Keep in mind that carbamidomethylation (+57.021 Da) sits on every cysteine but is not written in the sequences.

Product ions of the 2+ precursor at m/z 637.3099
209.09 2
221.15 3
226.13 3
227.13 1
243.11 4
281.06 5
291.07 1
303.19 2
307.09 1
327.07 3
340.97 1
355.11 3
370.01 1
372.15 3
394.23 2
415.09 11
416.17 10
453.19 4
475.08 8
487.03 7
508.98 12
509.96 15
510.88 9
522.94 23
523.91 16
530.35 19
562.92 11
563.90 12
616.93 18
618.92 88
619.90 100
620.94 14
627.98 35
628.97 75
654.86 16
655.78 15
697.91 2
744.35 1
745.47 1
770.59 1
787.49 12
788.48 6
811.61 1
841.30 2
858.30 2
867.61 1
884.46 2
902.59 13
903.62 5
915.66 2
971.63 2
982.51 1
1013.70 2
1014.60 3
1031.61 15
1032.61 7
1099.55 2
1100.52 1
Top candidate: NQEDEKNLQR (99%)
PTMs: none | Molecular formula: C50H84N18O21 | Bond coverage: 6 of 9 | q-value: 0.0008 | Source protein: Regulator of Ty1 transposition protein 102 (RTT102, P53330) | Position in protein: 66-75 | Organism: Saccharomyces cerevisiae | Neutral mass: 1272.605 Da | Residues the ladder does not order: N1-Q2, E5-K6, N7-L8
Marked peaks: 226.13 -> b2-NH3 | 243.11 -> b2 | 303.19 -> y2 | 355.11 -> b3-NH3 | 372.15 -> b3 | 394.23 -> y6 2+ | 487.03 -> b4 | 530.35 -> y4 | 627.98 -> parent-H2O 2+ | 787.49 -> y6 | 788.48 -> y6 M+1 | 902.59 -> y7 | 903.62 -> y7 M+1 | 1014.60 -> y8-NH3 | 1031.61 -> y8 | 1032.61 -> y8 M+1 | 1099.55 -> b9 | 1100.52 -> b9 M+1

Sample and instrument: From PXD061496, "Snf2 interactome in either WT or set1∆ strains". Sample from Saccharomyces cerevisiae. Sample details: material: Snf2-GFP affinity purification; extract: GFP nanobody pull-down, in-gel trypsin digest. Digestion was done with trypsin. Measured on Orbitrap Fusion. Fragment masses are of low resolution, good to about 0.5 m/z.